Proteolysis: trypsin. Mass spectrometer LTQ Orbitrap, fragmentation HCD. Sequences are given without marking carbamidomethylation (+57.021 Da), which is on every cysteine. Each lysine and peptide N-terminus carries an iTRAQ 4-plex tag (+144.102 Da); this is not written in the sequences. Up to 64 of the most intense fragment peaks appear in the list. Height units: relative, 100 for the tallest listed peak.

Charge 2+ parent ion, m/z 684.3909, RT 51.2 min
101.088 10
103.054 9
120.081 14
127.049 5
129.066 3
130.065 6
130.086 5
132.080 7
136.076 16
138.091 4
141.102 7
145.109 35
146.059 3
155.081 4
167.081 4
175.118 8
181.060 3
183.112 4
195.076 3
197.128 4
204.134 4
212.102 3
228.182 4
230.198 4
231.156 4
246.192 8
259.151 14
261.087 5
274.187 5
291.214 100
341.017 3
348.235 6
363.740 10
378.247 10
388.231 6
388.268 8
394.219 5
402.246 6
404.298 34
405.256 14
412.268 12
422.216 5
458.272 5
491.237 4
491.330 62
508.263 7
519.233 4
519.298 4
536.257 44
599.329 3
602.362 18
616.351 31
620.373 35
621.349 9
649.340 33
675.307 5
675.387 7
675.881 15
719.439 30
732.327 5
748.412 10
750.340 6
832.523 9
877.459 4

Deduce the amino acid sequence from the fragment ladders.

The precursor, m/z 684.3909 with charge state 2+, has neutral mass 1366.767 Da.

y series read C-terminus first; origin at water plus a proton (19.018):
y1 291.214: +272.196 = K(+144.10)
y2 404.298: +113.084 = L/I
y3 491.330: +87.032 = S
y4 620.373: +129.043 = E
y5 719.439: +99.066 = V
y6 832.523: +113.084 = L/I
How far from the last y ion to MH+? 535.25 = residues left unassigned

b series | from N-terminus | start H+ (1.007):
b1 259.151: +258.144 = N with the terminal +144.10
b2 422.216: +163.065 = Y
b3 536.257: +114.041 = N
b4 649.340: +113.083 = L/I
b5 748.412: +99.072 = V
b6 877.459: +129.047 = E
From the last b ion to the whole peptide (MH+, less water): 472.30 = residues left unassigned

For the matched peptide, NYNLVESLK, the calculated mass is 1366.770 Da. The masses do not tell L from I, so that choice is not read from the ladders.

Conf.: 99%
Peak annotations: y1 at 291.214; y2 at 404.298; y3 at 491.330; y4 at 620.373; y5 at 719.439; y6 at 832.523; b1 at 259.151; b2 at 422.216; b3 at 536.257; b4 at 649.340; b5 at 748.412; b6 at 877.459; y1-17 at 274.187; y4-18 at 602.362; b3-17 at 519.233; a1 at 231.156; a2 at 394.219; a3 at 508.263; a4 at 621.349; parent-18^2 at 675.387; parent-17^2 at 675.881; imm. Y at 136.076; tag ion at 145.109